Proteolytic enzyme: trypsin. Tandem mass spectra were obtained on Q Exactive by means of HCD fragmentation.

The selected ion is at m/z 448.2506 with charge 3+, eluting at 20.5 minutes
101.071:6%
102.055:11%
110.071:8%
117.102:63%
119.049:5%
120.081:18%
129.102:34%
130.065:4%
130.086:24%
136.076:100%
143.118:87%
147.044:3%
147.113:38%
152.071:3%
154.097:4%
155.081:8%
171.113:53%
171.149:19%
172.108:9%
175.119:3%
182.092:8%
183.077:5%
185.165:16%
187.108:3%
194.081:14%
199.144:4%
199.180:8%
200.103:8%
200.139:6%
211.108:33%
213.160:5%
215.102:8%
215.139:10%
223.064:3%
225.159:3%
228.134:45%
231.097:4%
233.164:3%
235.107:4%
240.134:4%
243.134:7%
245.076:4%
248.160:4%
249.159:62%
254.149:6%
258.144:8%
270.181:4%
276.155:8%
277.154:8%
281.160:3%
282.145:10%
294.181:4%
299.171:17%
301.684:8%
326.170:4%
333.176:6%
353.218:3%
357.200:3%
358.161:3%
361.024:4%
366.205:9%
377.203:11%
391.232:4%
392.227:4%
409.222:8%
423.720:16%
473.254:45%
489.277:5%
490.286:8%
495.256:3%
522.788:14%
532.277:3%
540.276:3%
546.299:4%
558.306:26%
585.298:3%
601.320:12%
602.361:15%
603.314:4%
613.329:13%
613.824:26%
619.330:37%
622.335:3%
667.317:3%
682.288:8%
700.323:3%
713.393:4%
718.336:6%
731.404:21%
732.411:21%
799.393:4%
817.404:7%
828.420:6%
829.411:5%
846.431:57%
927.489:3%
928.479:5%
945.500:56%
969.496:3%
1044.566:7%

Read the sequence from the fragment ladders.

A neutral mass of 1341.730 Da follows from the precursor at m/z 448.2506 with charge 3+.

From the C-terminus, the y series, with water plus one proton (19.018) as its origin:
y1 147.113: +128.095 = K
y2 276.155: +129.042 = E
y3 333.176: +57.021 = G
y4 489.277: +156.101 = R
y5 602.361: +113.084 = L/I
y6 731.404: +129.043 = E
y7 846.431: +115.027 = D
y8 945.500: +99.069 = V
y9 1044.566: +99.066 = V
From the last y ion to the intact peptide (MH+): 298.17 = an unassigned stretch

b ladder, read from the N-terminal end, beginning with a proton (1.007):
b2 228.134: +227.127 = a gap consistent with A + R, or L/I + N, or Q + V
b3 299.171: +71.037 = A

Partial sequence: [227.127 Da]AVVDELRGEK. Leu and Ile weigh the same, so both are written L.

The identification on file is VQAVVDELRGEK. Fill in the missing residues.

227.127: VQ, 227.127 by calculation
The whole peptide comes to 1341.725 Da, against 1341.730 measured.

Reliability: 99%
Peaks accounted for: 101.071 imm Q, 102.055 imm E, 129.102 y1-H2O+, 130.086 y1-NH3+, 147.113 y1+, 200.139 a2+, 211.108 b2-NH3+, 228.134 b2+, 258.144 y2-H2O+, 270.181 AVV internal, 276.155 y2+, 281.160 b3-H2O+, 282.145 b3-NH3+, 299.171 b3+, 301.684 y5++, 333.176 y3+, 357.200 y6-H2O++, 358.161 DEL internal, 366.205 y6++, 423.720 y7++, 473.254 y8++, 489.277 y4+, 522.788 y9++, 558.306 y10++, 602.361 y5+, 613.329 y11-H2O++, 613.824 y11-NH3++, 622.335 y11++, 713.393 y6-H2O+, 731.404 y6+, 828.420 y7-H2O+, 829.411 y7-NH3+, 846.431 y7+, 927.489 y8-H2O+, 928.479 y8-NH3+, 945.500 y8+, 1044.566 y9+